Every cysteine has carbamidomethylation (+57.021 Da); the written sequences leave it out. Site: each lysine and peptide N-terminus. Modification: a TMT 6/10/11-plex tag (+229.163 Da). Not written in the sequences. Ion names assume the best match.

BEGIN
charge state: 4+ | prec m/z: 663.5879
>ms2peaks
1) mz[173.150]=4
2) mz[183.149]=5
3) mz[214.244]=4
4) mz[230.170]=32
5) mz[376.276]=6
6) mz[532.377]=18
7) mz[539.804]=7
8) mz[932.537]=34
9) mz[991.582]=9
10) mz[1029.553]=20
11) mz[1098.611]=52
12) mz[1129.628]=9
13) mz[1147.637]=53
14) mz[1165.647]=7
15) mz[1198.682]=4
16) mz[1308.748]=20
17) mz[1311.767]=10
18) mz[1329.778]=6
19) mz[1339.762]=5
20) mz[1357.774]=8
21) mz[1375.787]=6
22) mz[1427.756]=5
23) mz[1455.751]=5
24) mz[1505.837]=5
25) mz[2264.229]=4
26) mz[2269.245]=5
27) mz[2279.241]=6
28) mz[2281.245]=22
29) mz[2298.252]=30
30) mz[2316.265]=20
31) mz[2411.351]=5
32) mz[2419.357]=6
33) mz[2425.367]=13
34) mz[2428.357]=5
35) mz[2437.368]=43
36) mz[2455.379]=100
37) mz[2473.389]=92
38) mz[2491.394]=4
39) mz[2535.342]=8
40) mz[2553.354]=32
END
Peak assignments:
whole tag 230.17
y1 376.28
y2 532.38
y6 932.54
b5 991.58
y8-H3PO4 1098.61
b7-H3PO4 1147.64
y10-H3PO4 1308.75
b9-H3PO4 1357.77
a9 1427.76
b9 1455.75
Candidates, best first:
  TSSKESS[+79.9663]PIPS[+79.9663]PTSDRK (confidence 0.85)
Molecular formula: C98[13C]12H188N25[15N]3O42P2; Bonds covered: 5 of 16; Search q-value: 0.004; Protein's organism: Homo sapiens; Residues the ladder does not order: T1-E5, S6-I9, P10-S11, P12-D15

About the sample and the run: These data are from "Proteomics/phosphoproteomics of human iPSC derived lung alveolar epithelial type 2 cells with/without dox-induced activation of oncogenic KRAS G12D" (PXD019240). The sample is from Homo sapiens. Sample details: strain: iPSC line with NKX2-1 GFP and SFTPC tdTomato reporters; material: iPSC-derived alveolar epithelial type 2 cells; genotype: doxycycline-inducible KRAS G12D in AAVS1; extract: phosphopeptide enrichment; tmt mix: doxycycline vs vehicle. Digestion was done with trypsin. Measurements were performed with Q Exactive HF-X as the instrument. Charge deconvolution was applied to those fragments whose charge was readable.